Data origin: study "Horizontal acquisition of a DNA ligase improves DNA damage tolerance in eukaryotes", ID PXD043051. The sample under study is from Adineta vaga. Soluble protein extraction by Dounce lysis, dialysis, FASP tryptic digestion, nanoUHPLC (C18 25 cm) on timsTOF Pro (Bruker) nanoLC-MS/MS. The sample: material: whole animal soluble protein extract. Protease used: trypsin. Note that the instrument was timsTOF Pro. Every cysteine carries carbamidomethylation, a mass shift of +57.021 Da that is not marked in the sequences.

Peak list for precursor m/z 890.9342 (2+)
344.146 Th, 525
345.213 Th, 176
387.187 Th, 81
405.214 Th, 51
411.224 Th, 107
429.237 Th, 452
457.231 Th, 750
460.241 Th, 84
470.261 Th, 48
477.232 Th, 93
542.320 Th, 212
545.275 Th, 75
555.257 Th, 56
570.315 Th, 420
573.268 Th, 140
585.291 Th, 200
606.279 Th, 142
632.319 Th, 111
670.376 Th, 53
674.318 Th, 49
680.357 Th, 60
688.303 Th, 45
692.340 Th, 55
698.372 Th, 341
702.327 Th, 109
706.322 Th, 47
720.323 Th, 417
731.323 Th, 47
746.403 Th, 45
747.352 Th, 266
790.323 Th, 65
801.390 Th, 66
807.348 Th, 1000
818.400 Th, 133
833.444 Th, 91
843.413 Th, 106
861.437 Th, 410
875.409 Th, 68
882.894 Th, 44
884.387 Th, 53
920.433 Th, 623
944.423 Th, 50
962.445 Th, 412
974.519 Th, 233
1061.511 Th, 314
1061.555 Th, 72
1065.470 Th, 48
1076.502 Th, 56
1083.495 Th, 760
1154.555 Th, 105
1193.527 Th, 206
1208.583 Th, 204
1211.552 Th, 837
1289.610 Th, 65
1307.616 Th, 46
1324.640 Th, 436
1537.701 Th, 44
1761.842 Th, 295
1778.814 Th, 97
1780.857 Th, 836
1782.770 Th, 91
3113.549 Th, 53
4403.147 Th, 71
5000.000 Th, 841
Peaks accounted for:
m/z 477.232: y4
m/z 606.279: y5
m/z 720.323: y6
m/z 807.348: y7
m/z 920.433: y8
m/z 1083.495: y9
m/z 1211.552: y10
m/z 1324.640: y11
m/z 344.146: b3
m/z 457.231: b4
m/z 570.315: b5
m/z 698.372: b6
m/z 861.437: b7
m/z 974.519: b8
m/z 1061.555: b9
m/z 790.323: y7-NH3
m/z 1307.616: y11-NH3
m/z 680.357: b6-H2O
m/z 429.237: a4
m/z 542.320: a5
m/z 670.376: a6
m/z 833.444: a7
m/z 1780.857: parent
m/z 405.214: internal IQY
m/z 470.261: internal DIIQ
Putative peptide: LDDIIQYISNENESK (99%)
Modifications: none
Monoisotopic mass: 1779.8527 Da
Explained intensity: 64%
Order not shown by the fragments: L1-D3, N12-K15